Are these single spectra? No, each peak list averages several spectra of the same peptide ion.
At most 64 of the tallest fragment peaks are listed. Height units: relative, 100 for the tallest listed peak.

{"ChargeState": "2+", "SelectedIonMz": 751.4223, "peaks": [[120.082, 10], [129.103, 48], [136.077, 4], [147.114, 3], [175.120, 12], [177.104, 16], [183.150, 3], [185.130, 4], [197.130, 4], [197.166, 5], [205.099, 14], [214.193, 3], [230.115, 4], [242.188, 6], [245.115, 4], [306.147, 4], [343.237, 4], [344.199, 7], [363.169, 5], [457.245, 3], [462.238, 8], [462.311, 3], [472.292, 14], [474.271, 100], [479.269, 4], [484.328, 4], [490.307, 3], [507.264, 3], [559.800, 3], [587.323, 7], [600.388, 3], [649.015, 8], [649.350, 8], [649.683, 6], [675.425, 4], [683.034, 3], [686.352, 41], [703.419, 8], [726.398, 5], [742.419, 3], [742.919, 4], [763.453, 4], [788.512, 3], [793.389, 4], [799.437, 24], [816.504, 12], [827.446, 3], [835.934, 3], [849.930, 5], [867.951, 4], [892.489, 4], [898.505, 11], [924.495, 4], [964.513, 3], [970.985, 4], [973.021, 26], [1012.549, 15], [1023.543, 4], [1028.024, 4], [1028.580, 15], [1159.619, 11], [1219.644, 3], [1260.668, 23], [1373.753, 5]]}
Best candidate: KITFNVIPDPTTR
Certainty: very high, 99%
Modified residues: none
Monoisotopic mass: 1500.8300 Da
Share of listed intensity explained: 60%
Backbone bonds with an ion: 9 of 12
Organism: Escherichia coli
Residues whose order the peaks leave open: P8-D9, P10-T12
Peak identities: 474.271: y4, 686.352: y6, 799.437: y7, 1260.668: y11, 1012.549: y9, 1028.580: b9, 472.292: b4-H2O, 816.504: b7, 175.120: y1, 898.505: y8, 1159.619: y10, 120.082: immonium F, 703.419: b6, 462.238: TFNV internal, 587.323: b5-NH3, 242.188: b2, 363.169: TFN internal, 1373.753: y12, 675.425: a6, 343.237: b3, 742.919: parent-NH3 2+, 788.512: a7, 457.245: y4-NH3, 490.307: b4, 742.419: parent-H2O 2+, 214.193: a2, 462.311: a4

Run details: Organism: Escherichia coli. The fragmentation method was HCD.